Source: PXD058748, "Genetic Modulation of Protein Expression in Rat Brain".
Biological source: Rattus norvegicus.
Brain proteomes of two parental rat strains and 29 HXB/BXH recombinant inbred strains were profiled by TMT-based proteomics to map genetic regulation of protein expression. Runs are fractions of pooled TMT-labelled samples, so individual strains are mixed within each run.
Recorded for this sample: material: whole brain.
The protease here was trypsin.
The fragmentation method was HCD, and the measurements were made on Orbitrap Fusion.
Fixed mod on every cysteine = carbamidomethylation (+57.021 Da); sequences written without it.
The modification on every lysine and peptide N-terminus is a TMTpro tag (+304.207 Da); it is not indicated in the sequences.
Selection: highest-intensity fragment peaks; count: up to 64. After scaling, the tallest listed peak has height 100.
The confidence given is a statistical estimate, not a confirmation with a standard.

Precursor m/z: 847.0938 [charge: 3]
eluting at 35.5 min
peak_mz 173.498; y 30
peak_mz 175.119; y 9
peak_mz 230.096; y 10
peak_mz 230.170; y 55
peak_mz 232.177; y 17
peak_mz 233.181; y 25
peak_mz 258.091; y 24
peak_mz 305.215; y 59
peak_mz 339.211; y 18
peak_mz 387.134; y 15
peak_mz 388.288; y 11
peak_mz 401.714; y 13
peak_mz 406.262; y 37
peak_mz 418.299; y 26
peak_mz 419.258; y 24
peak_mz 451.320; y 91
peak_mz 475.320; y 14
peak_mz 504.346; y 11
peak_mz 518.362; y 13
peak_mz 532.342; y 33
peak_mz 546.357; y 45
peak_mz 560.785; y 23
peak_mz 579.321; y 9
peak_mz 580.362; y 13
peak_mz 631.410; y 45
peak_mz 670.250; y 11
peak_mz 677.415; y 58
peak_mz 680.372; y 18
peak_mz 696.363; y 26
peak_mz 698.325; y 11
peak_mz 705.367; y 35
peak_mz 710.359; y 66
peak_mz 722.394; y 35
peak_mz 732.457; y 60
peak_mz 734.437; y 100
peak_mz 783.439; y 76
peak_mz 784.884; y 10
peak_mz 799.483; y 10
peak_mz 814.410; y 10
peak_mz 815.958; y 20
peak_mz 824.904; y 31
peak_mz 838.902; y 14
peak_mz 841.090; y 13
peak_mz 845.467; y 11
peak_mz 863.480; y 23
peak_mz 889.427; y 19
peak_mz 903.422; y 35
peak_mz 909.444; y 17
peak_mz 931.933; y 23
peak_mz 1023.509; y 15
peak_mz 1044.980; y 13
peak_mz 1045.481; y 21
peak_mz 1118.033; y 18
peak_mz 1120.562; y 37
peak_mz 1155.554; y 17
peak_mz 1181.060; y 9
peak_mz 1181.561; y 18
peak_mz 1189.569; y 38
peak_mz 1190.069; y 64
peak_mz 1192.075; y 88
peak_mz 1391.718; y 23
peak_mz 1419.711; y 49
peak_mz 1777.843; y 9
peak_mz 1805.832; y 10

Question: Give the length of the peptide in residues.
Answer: The peptide is 17 residues long.

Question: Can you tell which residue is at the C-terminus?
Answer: It is lysine (K).

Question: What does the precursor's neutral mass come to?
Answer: 2538.260 Da, which is the difference m/z − 1.00728 multiplied by 3.

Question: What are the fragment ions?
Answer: y1 +K = 451.320 | y2 +E = 580.362 | y3 +P = 677.415 | y3^2+ = 339.211 | y4 +G = 734.437 | y5 +E = 863.480 | y6 +C = 1023.509 | y7 +P = 1120.562 | y7^2+ = 560.785 | y14^2+ = 909.444 | b1 +T = 406.262 | b3 +CR = 722.394 | b10 = 1419.711 | b10^2+ = 710.359 | b12^2+ +PC = 838.902 | b13 +E = 1805.832 | b13^2+ = 903.422 | b14^2+ +G = 931.933 | b16^2+ +PE = 1044.980 | y5-H2O = 845.467 | b3-NH3 = 705.367 | b4-NH3^2+ = 401.714 | a10 = 1391.718 | a13 = 1777.843 | precursor-H2O^3+ = 841.090 | int. PC-CO = 230.096 | int. PC = 258.091 | int. PCE = 387.134 | int. PCEGPE = 670.250 | intact tag = 305.215 | b16^2+ isotope = 1045.481

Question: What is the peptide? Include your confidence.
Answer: TCRPPQFGGNPCEGPEK
Certainty: 99%

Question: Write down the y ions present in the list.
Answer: y1, y2, y3, y4, y5, y6, y7 and y14.

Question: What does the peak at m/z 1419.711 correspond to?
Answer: m/z 1419.711 is identified as b10, representing the first 10 residues (TCRPPQFGGN), charge 1+.